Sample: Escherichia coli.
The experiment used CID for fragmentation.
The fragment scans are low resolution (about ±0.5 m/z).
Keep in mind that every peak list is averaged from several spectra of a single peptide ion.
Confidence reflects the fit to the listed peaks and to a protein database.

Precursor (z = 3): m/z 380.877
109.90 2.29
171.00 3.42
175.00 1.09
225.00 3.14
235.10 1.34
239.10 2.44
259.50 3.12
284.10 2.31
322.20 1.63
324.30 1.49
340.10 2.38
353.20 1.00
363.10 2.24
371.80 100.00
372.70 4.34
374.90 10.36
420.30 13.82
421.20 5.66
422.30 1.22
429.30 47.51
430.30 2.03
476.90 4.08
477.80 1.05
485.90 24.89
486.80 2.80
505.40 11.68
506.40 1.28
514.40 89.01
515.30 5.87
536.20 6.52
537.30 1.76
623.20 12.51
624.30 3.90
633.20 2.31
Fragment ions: 371.80 -> y6-H2O^2, 514.40 -> y9^2, 429.30 -> y7^2, 485.90 -> y8^2, 420.30 -> y7-H2O^2, 623.20 -> y5, 505.40 -> y9-H2O^2, 374.90 -> precursor-H2O^3, 536.20 -> y4, 624.30 -> y5 M+1, 171.00 -> b2, 284.10 -> b3, 109.90 -> imm(H), 363.10 -> b4-H2O, 537.30 -> y4 M+1, 175.00 -> y1
Proposed peptide: LGLPHSDVFR
Assignment confidence: 0.99
Chemical formula: C52H81N15O14
Intensity explained: 88%
Cleavages seen: 6 of 9
Residues whose order the peaks leave open: P4-H5, D7-F9